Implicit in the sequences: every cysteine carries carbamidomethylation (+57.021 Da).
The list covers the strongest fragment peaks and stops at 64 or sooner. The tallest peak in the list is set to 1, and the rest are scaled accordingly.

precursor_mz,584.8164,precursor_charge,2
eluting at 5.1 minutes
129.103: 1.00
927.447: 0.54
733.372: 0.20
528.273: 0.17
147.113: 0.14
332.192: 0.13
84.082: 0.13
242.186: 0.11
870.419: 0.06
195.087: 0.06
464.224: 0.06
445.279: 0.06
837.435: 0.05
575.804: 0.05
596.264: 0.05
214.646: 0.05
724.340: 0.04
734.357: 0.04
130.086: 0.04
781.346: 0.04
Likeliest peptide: LKGHCQLGQK (confidence 99%)
Chemical formula: C49H85N17O14S | Monoisotopic mass: 1167.6183 Da | Precursor mass error: -0.0 ppm | Intensity explained: 93% | Species: Homo sapiens | Neutral mass: 1167.618 Da
Marked peaks:
84.082	imm(K-NH3)
129.103	y1-H2O
130.086	y1-NH3
147.113	y1
195.087	internal GH
242.186	b2
332.192	y3
445.279	y4
464.224	y8²⁺
528.273	y9²⁺
575.804	precursor-H2O²⁺
733.372	y6
837.435	b7
870.419	y7
927.447	y8

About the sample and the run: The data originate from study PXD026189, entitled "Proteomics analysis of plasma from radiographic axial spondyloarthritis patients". Organism: Homo sapiens. Sample details: material: depleted plasma; treatment: adalimumab; clinical group: axial spondyloarthritis, non-responder. Proteolytic enzyme: trypsin. These spectra were measured on Q Exactive HF.